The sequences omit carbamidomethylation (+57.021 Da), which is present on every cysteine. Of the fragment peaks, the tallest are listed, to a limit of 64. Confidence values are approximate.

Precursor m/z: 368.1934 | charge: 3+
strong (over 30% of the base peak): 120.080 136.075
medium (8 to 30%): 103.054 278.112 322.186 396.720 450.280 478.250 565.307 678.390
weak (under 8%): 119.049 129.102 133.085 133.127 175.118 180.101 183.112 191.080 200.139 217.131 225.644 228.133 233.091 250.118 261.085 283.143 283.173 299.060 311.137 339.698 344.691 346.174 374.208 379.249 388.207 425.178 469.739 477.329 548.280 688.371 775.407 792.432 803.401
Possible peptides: {"FYNLDKFR": 0.99}
Formula: C53H75N13O13
Calculated mass: 1101.5607 Da
Precursor mass error: -2.1 ppm
Explained intensity: 85%
Bond coverage: 7 of 7
Protein match: Splicing factor 45 (RBM17, Q96I25)
Location: 386-393
Organism: Homo sapiens
Marked peaks: 120.08 -> imm(F), 136.08 -> imm(Y), 565.31 -> y4, 678.39 -> y5, 450.28 -> y3, 478.25 -> y7++, 278.11 -> int(YN), 396.72 -> y6++, 322.19 -> y2, 792.43 -> y6, 175.12 -> y1, 283.14 -> a2, 200.14 -> int(NL-CO), 775.41 -> y6-NH3, 339.70 -> y5++, 469.74 -> y7-NH3++, 388.21 -> y6-NH3++, 250.12 -> int(YN-CO), 548.28 -> y4-NH3, 228.13 -> int(NL), 311.14 -> b2, 225.64 -> y3++, 425.18 -> b3, 217.13 -> y3-NH3++

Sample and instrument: Derived from Homo sapiens. Recorded for this sample: extract: whole proteome; method: triplex SILAC (light/medium/heavy), basic reversed-phase fractionation, Q Exactive; silac mix: light lenalidomide 1 uM, medium lenalidomide 10 uM, heavy DMSO; fraction: 17. Fragmentation | HCD.